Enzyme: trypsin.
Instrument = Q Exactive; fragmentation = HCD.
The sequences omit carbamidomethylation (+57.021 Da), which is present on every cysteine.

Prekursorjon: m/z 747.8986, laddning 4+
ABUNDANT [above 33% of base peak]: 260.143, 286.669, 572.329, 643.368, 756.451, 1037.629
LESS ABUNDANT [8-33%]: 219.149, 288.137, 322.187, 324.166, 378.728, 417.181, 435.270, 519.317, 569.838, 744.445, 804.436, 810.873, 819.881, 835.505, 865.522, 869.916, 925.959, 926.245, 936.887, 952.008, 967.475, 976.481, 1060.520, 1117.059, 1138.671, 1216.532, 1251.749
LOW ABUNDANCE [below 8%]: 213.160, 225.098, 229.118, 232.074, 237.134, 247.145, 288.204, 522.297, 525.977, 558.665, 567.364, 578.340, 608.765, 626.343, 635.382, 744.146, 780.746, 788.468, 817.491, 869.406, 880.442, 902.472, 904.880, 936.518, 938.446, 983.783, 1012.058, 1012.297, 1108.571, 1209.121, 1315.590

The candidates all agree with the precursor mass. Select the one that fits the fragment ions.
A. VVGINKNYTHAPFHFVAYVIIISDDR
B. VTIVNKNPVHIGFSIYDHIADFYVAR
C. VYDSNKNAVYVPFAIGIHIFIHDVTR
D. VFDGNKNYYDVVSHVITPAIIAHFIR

Select D (VFDGNKNYYDVVSHVITPAIIAHFIR). b and y ions matched to peaks: 0 for A, 0 for B, 0 for C and 27 for D.

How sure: 99%
Peak identities: 213.160 [VI internal] | 219.149 [a2] | 225.098 [SH internal] | 237.134 [HV internal] | 247.145 [b2] | 286.669 [y4++] | 288.204 [y2] | 322.187 [y5++] | 324.166 [VSH internal] | 378.728 [y6++] | 435.270 [y3] | 519.317 [y9++] | 558.665 [y15+++] | 569.838 [y10++] | 572.329 [y4] | 608.765 [b10++] | 626.343 [y5-NH3] | 643.368 [y5] | 744.445 [y13++] | 756.451 [y6] | 810.873 [b14-H2O++] | 819.881 [b14++] | 869.406 [b15++] | 925.959 [b16++] | 938.446 [b8] | 967.475 [b17-H2O++] | 976.481 [b17++] | 1037.629 [y9] | 1060.520 [b19++] | 1117.059 [b20++] | 1138.671 [y10] | 1209.121 [b22++] | 1216.532 [b10] | 1251.749 [y11] | 1315.590 [b11]